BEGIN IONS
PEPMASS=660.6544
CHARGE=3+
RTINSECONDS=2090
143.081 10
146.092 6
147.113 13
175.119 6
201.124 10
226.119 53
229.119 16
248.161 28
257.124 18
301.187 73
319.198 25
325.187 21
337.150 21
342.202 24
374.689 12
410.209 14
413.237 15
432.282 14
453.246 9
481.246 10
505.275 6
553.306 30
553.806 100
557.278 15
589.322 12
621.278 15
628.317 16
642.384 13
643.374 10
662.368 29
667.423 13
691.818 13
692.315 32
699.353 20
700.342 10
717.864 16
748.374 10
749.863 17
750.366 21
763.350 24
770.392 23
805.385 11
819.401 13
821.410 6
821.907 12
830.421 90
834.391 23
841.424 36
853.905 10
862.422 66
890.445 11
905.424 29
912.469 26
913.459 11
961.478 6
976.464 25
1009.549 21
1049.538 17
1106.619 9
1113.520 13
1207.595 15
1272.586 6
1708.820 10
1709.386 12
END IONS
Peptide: GAQPQVQGTHAAAAAANNM[+15.9949]R
Match confidence: 99%
Modifications: oxidation on M19
Calculated mass: 1978.9392 Da
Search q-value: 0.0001
Organism: Drosophila melanogaster
Observed mass: 1978.941 Da
Peak annotations:
m/z 830.421: y17-CH4SO 2+
m/z 862.422: y17 2+
m/z 841.424: y9-CH4SO
m/z 692.315: y6
m/z 905.424: y9
m/z 912.469: y10-CH4SO
m/z 976.464: y10
m/z 763.350: y7
m/z 770.392: y8-CH4SO
m/z 834.391: y8
m/z 337.150: b4-NH3
m/z 750.366: y15 2+ M+1
m/z 325.187: internal PQV
m/z 699.353: y7-CH4SO
m/z 257.124: b3
m/z 749.863: y15 2+
m/z 717.864: y15-CH4SO 2+
m/z 628.317: y6-CH4SO
m/z 1207.595: y13-CH4SO
m/z 621.278: y5
m/z 557.278: y5-CH4SO
m/z 1113.520: y11
m/z 691.818: y14-NH3 2+
m/z 805.385: y16-NH3 2+
m/z 853.905: y17-NH3 2+
m/z 748.374: b8-H2O
m/z 453.246: internal QPQV
m/z 175.119: y1

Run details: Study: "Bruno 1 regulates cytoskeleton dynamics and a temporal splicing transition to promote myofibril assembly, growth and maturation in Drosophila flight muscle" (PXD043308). The biological material was derived from Drosophila melanogaster. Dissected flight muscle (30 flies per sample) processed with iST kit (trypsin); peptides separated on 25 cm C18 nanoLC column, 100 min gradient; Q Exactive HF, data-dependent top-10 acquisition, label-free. Sample details: material: flight muscle. Cleaved with trypsin. Instrument: Q Exactive HF; fragmentation: HCD.